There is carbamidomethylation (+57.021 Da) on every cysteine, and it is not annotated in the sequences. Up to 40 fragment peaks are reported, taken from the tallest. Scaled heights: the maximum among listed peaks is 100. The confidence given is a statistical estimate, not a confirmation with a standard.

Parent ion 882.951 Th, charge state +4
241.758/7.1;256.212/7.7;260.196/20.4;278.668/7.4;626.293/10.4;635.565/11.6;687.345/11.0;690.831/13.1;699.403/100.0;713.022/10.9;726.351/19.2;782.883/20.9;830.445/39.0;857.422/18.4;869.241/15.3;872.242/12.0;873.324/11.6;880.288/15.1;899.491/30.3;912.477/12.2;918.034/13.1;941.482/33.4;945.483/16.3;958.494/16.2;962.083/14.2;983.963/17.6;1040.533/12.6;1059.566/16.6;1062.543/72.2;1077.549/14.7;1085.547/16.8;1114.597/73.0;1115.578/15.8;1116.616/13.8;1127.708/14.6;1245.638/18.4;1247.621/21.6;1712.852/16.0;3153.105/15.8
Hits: {"SHYERILYPYELFQSGVSLMGVQMPNLDLK via the M+1 peak": 0.90}
Cleavages seen: 11 of 29; Stretches of unproven order: S1-L7, P9-E11, F13-S18, G21-V22, P25-D28, L29-K30
Explained peaks: 260.196 -> y2, 699.403 -> y6, 830.445 -> y7, 958.494 -> y8, 1114.597 -> y10, 1245.638 -> y11, 899.491 -> b7, 1062.543 -> b8, 726.351 -> b11^2+, 782.883 -> b12^2+, 1085.547 -> b18^2+, 857.422 -> b22^3+, 941.482 -> y8-NH3, 1040.533 -> y9-NH3, 983.963 -> b16-NH3^2+

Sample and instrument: The sample comes from Homo sapiens. The sample: strain: U2OS; treatment: untreated; time: 0 h; extract: His10-SUMO-2 conjugate purification (denaturing). Protease used: trypsin. For these spectra the fragmentation method was HCD.